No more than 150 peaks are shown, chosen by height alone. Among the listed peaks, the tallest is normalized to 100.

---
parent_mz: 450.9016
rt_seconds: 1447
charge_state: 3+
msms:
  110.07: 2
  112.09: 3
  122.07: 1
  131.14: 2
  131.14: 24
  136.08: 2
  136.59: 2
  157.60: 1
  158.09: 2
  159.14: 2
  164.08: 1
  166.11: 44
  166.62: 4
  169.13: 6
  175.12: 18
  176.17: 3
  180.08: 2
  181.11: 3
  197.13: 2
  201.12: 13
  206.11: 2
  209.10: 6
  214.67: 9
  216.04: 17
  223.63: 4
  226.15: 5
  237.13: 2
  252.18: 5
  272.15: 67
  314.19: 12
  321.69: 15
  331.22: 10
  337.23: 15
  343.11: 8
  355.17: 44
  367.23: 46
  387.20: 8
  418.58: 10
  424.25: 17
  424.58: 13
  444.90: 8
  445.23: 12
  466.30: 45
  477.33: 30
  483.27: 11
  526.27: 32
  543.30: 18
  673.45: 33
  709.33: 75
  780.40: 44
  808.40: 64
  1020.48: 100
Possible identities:
1) (tmt)-HVY(ph)VPDRR - confident
Elemental formula: C54[13C]4H93N17[15N]O17P
Monoisotopic mass: 1349.6808 Da
Mass error: +1.6 ppm
Explained intensity: 79%
Bonds covered: 7 of 7
Protein: Pleckstrin homology domain-containing family A member 5 (PLEKHA5, Q9HAU0)
Residues: 588-595
Protein's organism: Homo sapiens
Observed mass: 1349.683 Da
Residues whose order the peaks leave open: none
Interpreted peaks: {"1020.48": "b6", "709.33": "b3", "272.15": "y4^2", "808.40": "b4", "367.23": "b1", "466.30": "b2", "166.11": "y2^2", "355.17": "b3^2", "780.40": "a4", "526.27": "y4-17", "131.14": "reporter", "175.12": "y1", "543.30": "y4", "216.04": "imm(Y(ph))", "321.69": "y5^2", "445.23": "p-17^3", "314.19": "y2-17", "331.22": "y2", "444.90": "p-18^3", "343.11": "internal-VY(ph)", "169.13": "internal-VP-28", "223.63": "y3^2", "166.62": "y2^2 isotope", "112.09": "imm(R-17)", "197.13": "internal-VP", "136.08": "imm(Y)", "110.07": "imm(H)", "131.14": "reporter", "158.09": "y1-17", "157.60": "y2-17^2"}

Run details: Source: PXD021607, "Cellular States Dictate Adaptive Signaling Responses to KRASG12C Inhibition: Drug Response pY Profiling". Sample species: Homo sapiens. Experimental condition: material: KRAS G12C lung cancer cell lines; genotype: KRAS G12C; extract: phosphotyrosine peptide enrichment (anti-pY-1000 and IMAC). Protease used: trypsin. Instrument used: Q Exactive.